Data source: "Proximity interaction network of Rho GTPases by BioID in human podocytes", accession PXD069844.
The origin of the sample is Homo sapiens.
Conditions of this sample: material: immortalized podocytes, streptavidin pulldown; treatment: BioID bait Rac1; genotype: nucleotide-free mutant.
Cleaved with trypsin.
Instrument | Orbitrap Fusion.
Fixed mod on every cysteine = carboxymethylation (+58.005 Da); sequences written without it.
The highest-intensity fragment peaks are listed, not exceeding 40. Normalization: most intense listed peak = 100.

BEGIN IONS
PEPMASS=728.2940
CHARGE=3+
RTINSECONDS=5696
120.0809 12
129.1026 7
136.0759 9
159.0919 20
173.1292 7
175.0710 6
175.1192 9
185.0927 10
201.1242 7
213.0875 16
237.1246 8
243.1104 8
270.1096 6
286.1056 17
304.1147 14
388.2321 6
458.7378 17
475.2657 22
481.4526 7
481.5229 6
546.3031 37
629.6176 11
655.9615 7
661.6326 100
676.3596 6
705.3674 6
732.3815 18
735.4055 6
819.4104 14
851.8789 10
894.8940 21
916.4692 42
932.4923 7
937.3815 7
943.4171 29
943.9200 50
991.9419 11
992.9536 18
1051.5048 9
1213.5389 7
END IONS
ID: SSEVCADCSGPDPSWASVNR (probable)
Monoisotopic mass: 2181.8579 Da; Matched intensity: 36%; Bond coverage: 9 of 19; Protein: ARF GTPase-activating protein GIT2 (GIT2, Q14161); Position in protein: 7-26
Explained peaks: 916.4692 -> y8 | 546.3031 -> y5 | 475.2657 -> y4 | 159.0919 -> imm W | 732.3815 -> y6 | 458.7378 -> y8(2+) | 286.1056 -> b3-H2O | 819.4104 -> y7 | 304.1147 -> b3 | 175.1192 -> y1 | 175.0710 -> b2 | 270.1096 -> internal GPD | 388.2321 -> y3